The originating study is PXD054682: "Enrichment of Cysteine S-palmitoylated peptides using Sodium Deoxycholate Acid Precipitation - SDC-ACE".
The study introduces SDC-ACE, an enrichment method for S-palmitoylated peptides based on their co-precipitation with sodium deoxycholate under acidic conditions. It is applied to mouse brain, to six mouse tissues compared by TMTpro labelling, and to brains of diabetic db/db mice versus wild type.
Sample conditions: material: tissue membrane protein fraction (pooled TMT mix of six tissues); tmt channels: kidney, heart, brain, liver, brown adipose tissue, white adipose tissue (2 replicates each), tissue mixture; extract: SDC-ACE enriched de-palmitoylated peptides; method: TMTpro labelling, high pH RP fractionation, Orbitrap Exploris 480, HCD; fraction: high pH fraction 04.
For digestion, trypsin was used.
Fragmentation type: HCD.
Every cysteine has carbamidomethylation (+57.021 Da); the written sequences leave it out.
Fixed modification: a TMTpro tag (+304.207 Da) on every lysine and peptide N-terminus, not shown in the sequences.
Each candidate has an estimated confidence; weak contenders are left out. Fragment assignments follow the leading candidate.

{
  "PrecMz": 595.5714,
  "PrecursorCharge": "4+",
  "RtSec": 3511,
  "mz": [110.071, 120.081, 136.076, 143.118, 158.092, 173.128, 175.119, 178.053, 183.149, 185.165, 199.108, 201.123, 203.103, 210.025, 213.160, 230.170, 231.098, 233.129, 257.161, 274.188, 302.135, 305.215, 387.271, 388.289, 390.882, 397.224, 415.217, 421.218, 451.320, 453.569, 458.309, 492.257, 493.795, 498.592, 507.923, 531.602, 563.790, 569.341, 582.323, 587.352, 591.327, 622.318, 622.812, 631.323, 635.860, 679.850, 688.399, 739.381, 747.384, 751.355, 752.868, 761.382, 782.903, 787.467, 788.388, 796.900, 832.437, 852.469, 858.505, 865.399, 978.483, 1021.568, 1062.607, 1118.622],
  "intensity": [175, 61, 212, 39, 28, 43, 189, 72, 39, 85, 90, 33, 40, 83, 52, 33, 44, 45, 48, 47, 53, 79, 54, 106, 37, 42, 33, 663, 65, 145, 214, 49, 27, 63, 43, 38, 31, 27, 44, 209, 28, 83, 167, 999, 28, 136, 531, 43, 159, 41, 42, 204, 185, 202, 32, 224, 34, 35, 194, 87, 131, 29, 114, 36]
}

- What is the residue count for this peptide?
  It contains 18 residues.

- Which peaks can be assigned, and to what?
  - 136.076: imm. Y
- 158.092: y1-NH3
- 173.128: internal VT-CO
- 175.119: y1
- 185.165: internal IV-CO
- 201.123: internal VT
- 203.103: internal TE-CO
- 213.160: internal IV
- 231.098: internal TE
- 257.161: y2-NH3
- 274.188: y2
- 302.135: internal TEA
- 305.215: intact tag
- 387.271: y3
- 415.217: internal TEAI
- 421.218: b8+++
- 453.569: b9+++
- 458.309: y4
- 493.795: b6++
- 507.923: b10+++
- 531.602: b11+++
- 569.341: y5-H2O
- 587.352: y5
- 622.318: b8-H2O++
- 622.812: b8-NH3++
- 631.323: b8++
- 679.850: b9++
- 688.399: y6
- 752.868: b10-NH3++
- 761.382: b10++
- 787.467: y7
- 788.388: b11-NH3++
- 796.900: b11++
- 858.505: y8
- 1021.568: y9
- 1118.622: y10

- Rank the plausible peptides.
  RRPSANCDPYAVTEAIVR (high, 99%)

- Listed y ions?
  y1, y2, y3, y4, y5, y6, y7, y8, y9 and y10.

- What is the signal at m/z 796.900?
  The ion b11++ gives the peak at m/z 796.900; it corresponds to the first 11 residues (RRPSANCDPYA), charge 2+.

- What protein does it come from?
  Glutamine synthetase (Glul, P15105, Mus musculus), residues 340 to 357; it is shared, with other genes numbering 1.

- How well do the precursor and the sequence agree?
  The calculated m/z is 595.5685, so the error is +4.8 ppm.